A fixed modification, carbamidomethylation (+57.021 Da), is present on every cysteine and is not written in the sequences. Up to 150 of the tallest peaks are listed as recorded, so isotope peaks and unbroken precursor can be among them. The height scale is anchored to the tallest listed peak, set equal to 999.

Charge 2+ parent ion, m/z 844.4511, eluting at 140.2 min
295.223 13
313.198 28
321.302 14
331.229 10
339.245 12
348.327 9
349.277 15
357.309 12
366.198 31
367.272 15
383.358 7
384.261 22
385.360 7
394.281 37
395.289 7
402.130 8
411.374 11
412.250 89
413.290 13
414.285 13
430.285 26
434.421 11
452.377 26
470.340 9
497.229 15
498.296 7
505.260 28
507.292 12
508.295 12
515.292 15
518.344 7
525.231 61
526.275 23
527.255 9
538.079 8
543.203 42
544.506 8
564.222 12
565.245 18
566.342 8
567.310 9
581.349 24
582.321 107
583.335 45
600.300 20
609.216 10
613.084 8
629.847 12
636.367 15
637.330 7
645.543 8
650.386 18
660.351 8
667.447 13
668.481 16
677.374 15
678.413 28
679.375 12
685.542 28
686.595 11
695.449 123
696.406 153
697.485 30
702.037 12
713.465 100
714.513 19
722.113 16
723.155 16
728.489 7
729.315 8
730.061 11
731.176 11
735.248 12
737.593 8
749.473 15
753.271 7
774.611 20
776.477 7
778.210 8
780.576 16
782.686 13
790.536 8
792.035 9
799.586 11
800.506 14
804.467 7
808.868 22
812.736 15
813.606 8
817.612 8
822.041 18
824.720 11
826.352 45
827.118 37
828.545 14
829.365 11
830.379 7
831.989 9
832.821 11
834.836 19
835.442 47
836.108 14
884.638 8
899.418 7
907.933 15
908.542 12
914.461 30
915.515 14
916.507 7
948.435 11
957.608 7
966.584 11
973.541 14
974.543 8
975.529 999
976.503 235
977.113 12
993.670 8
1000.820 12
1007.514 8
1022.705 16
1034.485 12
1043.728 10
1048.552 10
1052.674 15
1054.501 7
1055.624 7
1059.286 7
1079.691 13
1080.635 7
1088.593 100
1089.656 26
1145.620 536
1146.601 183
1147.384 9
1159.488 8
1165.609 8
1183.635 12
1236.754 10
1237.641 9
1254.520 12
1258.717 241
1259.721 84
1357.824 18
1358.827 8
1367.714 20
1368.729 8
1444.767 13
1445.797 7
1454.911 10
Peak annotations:
- 975.529: y9
- 1088.593: y10 +L
- 1145.620: y11 +G
- 1258.717: y12 +I
- 629.847: y12(2+)
- 1357.824: y13 +V
- 679.375: y13(2+)
- 1444.767: y14 +S
- 600.300: b6
- 1183.635: b11
- 1367.714: b13 +AL
- 1165.609: b11-H2O
- 1237.641: b12-NH3
- 835.442: precursor-H2O(2+)
- 1259.721: y12 isotope
- 1358.827: y13 isotope
- 1368.729: b13 isotope
Interpretation: ENSVIGLPELMALSSK (confident, 99%)
Modified residues: none
Elemental formula: C73H126N18O25S
Calculated mass: 1686.8862 Da
Intensity explained: 43%
Backbone bonds with an ion: 8 of 15
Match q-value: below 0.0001

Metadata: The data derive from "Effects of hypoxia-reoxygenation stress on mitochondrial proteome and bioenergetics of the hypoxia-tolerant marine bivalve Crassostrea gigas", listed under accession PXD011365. Source species: Magallana gigas. Digestion was done with trypsin. How were the ions fragmented? By CID.